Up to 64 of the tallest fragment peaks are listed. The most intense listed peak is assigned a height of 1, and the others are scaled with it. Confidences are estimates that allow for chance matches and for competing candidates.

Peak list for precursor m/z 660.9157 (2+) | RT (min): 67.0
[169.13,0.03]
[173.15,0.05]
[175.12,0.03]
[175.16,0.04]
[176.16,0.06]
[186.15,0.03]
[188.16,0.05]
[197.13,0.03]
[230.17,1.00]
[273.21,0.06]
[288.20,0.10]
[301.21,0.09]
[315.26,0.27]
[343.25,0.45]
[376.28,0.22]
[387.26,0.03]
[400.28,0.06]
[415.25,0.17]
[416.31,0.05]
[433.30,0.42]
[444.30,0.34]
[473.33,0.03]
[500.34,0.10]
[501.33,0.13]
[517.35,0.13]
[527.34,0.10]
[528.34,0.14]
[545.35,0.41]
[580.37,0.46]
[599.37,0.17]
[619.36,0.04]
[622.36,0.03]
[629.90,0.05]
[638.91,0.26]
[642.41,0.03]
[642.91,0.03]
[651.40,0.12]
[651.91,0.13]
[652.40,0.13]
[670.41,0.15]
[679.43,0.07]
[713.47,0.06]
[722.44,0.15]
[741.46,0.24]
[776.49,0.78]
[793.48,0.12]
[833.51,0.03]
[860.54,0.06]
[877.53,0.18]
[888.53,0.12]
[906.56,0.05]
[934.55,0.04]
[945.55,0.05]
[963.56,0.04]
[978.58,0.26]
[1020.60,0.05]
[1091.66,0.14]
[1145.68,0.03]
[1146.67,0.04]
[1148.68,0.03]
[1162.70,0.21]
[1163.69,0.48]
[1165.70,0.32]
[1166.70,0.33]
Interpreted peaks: 376.28 y1; 433.30 y2; 580.37 y3; 679.43 y4; 776.49 y5; 877.53 y6; 978.58 y7; 343.25 b1; 444.30 b2; 545.35 b3; 527.34 b3-H2O; 315.26 a1; 416.31 a2; 517.35 a3; 651.91 precursor-H2O²⁺; 652.40 precursor-NH3²⁺; 169.13 int PV-CO; 197.13 int PV; 230.17 cleaved tag
Proposed peptides:
1) [TMT6plex]-LTTPVFGK[TMT6plex] [99%]
Modified residues: a TMT 6/10/11-plex tag on the N-terminus and a TMT 6/10/11-plex tag on K8
Monoisotopic mass: 1319.8219 Da
Error: -3.8 ppm
Intensity explained: 54%
Backbone bonds with an ion: 7 of 7
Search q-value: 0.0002
Measured neutral mass: 1319.817 Da

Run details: Species listed for the study: Homo sapiens and Mus musculus. Experimental condition: method: TMT isobaric labelling, high pH reversed-phase fractionation, nanoLC-MS/MS DDA; fraction: fraction 7. Digestion enzyme: trypsin. The method of fragmentation was HCD.